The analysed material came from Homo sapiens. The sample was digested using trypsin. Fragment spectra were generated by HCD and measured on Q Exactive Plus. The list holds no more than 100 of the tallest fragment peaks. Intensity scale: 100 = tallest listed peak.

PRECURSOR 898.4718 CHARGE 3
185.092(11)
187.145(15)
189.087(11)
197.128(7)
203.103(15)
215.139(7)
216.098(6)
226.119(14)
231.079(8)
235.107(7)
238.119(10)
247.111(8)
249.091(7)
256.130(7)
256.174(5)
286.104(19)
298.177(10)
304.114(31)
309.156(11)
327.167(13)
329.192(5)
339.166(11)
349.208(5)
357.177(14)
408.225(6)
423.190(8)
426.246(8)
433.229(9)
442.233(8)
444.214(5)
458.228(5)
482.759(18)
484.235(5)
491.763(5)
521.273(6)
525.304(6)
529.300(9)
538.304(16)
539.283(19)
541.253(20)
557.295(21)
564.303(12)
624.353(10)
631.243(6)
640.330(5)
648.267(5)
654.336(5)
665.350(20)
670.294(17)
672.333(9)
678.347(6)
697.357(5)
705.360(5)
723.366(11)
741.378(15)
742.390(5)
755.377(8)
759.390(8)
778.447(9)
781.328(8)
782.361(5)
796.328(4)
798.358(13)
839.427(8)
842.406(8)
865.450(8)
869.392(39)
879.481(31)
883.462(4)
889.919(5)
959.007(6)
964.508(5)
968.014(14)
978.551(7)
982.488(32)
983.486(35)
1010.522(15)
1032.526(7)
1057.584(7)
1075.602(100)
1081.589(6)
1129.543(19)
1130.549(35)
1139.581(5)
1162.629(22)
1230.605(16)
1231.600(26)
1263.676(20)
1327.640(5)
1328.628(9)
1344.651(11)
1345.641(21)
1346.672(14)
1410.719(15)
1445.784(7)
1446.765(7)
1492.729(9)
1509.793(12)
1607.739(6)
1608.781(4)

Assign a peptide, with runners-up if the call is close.
1. TTPSATSLPQTVVM(+15.99)TSPVTLTSQTTK (prob. 99%)

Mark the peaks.
m/z 349.208: y3+
m/z 564.303: y5+
m/z 665.350: y6+
m/z 879.481: y8+
m/z 978.551: y9+
m/z 1075.602: y10+
m/z 538.304: y10++
m/z 1162.629: y11+
m/z 1263.676: y12+
m/z 1410.719: y13+
m/z 1509.793: y14+
m/z 968.014: y18++
m/z 203.103: b2+
m/z 458.228: b5+
m/z 759.390: b8+
m/z 1057.584: y10-H2O+
m/z 529.300: y10-H2O++
m/z 697.357: y13-NH3++
m/z 1445.784: y14-CH4SO+
m/z 959.007: y18-H2O++
m/z 185.092: b2-H2O+
m/z 741.378: b8-H2O+
m/z 238.119: internal-PSA-H2O
m/z 256.130: internal-PSA
m/z 298.177: internal-SLP
m/z 309.156: internal-PQT-H2O
m/z 327.167: internal-PQT
m/z 357.177: internal-TPSA
m/z 444.214: internal-PSATS
m/z 525.304: internal-PQTVV
m/z 557.295: internal-PSATSL

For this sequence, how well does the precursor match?
Error in ppm: +3.5 (calculated m/z 898.4686).

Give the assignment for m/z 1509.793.
m/z 1509.793 is identified as y14+, representing the last 14 residues (VMTSPVTLTSQTTK), charge 1+.